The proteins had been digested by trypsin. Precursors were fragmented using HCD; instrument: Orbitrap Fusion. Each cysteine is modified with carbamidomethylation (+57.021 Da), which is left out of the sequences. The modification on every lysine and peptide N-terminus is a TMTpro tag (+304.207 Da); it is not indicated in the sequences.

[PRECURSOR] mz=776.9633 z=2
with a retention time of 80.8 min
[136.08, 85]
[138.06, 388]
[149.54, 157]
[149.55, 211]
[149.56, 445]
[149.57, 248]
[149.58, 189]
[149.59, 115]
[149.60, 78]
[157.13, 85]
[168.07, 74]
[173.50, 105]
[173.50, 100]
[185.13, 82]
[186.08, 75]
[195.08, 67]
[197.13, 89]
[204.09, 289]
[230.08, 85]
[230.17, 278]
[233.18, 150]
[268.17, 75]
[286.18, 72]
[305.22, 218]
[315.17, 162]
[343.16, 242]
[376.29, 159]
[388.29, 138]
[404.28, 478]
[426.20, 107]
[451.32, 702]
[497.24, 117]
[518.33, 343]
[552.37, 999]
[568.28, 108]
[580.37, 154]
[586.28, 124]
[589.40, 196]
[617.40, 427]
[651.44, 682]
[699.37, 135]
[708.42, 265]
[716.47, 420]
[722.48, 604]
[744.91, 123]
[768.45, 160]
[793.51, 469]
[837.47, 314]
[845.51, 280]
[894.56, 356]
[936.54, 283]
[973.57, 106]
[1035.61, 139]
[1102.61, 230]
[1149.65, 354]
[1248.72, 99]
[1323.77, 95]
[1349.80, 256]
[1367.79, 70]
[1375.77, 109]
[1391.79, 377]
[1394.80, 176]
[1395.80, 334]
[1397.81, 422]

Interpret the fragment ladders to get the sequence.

The precursor has m/z 776.9633 and charge 2+, which gives a neutral mass of 1551.912 Da.

Start at 19.018 (water plus a proton) and follow the y series from the C-terminus:
y1 451.32: +432.30 = K(+304.21)
y2 580.37: +129.05 = E
y3 708.42: +128.05 = Q
y4 837.47: +129.05 = E
y5 936.54: +99.07 = V
y6 1035.61: +99.07 = V
y7 1149.65: +114.04 = N
Gap from the last y ion to MH+: 403.27 = V with the terminal +304.21

From a start of one proton (1.007), the b ions read from the N-terminal end:
b1 404.28: +403.27 = V with the terminal +304.21
b2 518.33: +114.05 = N
b3 617.40: +99.07 = V
b4 716.47: +99.07 = V
b5 845.51: +129.04 = E
b6 973.57: +128.06 = Q
b7 1102.61: +129.04 = E
Between the last b ion and the whole peptide (MH+ - H2O): 432.30 = K(+304.21)

Result: VNVVEQEK, 1551.912 Da (calculated).

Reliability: 0.99
Peaks accounted for: 305.22 -> cleaved tag; 376.29 -> a1; 404.28 -> b1; 451.32 -> y1; 518.33 -> b2; 580.37 -> y2; 589.40 -> a3; 617.40 -> b3; 708.42 -> y3; 716.47 -> b4; 768.45 -> prec-17^2; 837.47 -> y4; 845.51 -> b5; 936.54 -> y5; 973.57 -> b6; 1035.61 -> y6; 1102.61 -> b7; 1149.65 -> y7